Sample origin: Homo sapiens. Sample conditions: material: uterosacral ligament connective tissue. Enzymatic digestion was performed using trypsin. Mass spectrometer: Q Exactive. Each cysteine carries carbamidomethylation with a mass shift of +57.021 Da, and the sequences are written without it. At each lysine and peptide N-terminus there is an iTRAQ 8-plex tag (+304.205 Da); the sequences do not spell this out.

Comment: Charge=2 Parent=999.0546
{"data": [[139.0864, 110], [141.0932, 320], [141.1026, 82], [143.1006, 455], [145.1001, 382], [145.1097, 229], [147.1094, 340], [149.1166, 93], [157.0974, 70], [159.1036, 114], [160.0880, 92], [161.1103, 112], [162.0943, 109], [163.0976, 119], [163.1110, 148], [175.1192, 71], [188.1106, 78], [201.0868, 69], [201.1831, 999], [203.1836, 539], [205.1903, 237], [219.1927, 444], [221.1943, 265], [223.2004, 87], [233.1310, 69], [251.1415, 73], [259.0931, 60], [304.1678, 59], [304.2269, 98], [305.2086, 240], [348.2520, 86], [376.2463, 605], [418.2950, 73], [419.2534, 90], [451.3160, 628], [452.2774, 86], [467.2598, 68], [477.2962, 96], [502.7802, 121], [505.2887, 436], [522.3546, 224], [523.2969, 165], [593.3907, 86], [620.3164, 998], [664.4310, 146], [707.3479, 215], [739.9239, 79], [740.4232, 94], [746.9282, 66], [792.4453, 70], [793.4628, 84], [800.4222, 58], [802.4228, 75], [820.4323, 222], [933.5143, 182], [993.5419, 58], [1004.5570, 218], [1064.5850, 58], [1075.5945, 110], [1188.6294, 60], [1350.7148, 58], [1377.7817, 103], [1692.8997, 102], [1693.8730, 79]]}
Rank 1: AEDSLLAAEEAAAK [confident, 99%]
Theoretical neutral mass: 1996.0938 Da
Precursor mass error: +0.4 ppm
Backbone bonds with an ion: 13 of 13
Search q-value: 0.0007
Source protein: Isoform 6 of Tropomyosin alpha-1 chain (TPM1, P09493-6)
Residues: 67-80
Neutral mass: 1996.095 Da
Fragment assignments: intact tag (305.2086) | a1 (348.2520) | b1 (376.2463) | y1 (451.3160) | a2 (477.2962) | b2 (505.2887) | y2 (522.3546) | y3 (593.3907) | b3 (620.3164) | y4 (664.4310) | b4 (707.3479) | y5 (793.4628) | b5-H2O (802.4228) | b5 (820.4323) | b6 (933.5143) | y7 (993.5419) | b7 (1004.5570) | y8 (1064.5850) | b8 (1075.5945) | y11 (1377.7817)